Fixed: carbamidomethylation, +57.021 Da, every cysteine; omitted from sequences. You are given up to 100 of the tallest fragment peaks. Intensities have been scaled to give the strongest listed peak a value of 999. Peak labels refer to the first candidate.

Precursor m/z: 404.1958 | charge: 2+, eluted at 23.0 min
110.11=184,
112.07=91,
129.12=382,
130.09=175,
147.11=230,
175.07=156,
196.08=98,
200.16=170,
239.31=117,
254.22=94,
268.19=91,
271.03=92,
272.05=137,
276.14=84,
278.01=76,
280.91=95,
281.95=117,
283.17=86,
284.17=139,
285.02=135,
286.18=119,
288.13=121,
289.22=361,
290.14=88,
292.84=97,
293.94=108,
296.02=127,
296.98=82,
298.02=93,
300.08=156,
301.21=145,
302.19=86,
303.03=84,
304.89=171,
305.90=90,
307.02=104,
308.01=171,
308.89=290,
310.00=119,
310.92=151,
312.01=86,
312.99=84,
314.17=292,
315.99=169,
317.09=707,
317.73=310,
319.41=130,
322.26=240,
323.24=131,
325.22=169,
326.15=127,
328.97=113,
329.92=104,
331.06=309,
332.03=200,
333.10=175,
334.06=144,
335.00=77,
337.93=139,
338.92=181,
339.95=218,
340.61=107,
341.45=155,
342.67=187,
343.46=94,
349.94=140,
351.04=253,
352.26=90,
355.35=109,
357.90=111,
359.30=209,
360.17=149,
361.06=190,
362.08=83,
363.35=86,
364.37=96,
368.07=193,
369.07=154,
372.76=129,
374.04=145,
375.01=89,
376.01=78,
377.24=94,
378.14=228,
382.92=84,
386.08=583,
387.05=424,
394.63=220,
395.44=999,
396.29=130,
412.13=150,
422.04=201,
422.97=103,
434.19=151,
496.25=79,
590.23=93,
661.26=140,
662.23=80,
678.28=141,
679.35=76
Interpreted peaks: 147.11 is y1, 317.09 is y3, 200.16 is b2, 661.26 is b6, 129.12 is y1-H2O, 395.44 is parent-H2O^2
Rank 1: KACMLGQ
Confidence: probable, 90%
Other possibilities: n/a
PTMs: only the fixed ones
Theoretical neutral mass: 806.3779 Da
Share of listed intensity explained: 16%
Bond coverage: 3 of 6
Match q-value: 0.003
Species: Mus musculus
Precursor neutral mass: 806.377 Da
Order taken from the database: K1-A2, C3-M4, L5-G6

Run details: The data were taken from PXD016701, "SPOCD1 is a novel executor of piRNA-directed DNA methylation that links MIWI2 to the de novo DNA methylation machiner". Taxon: Mus musculus. The sample: material: foetal testis; time: embryonic day 16.5; genotype: wild type; treatment: benzonase; extract: anti-HA immunoprecipitation. The protease used was trypsin. Fragmentation by HCD; spectra measured on Orbitrap Fusion Lumos. Fragment masses are of low resolution, good to about 0.5 m/z.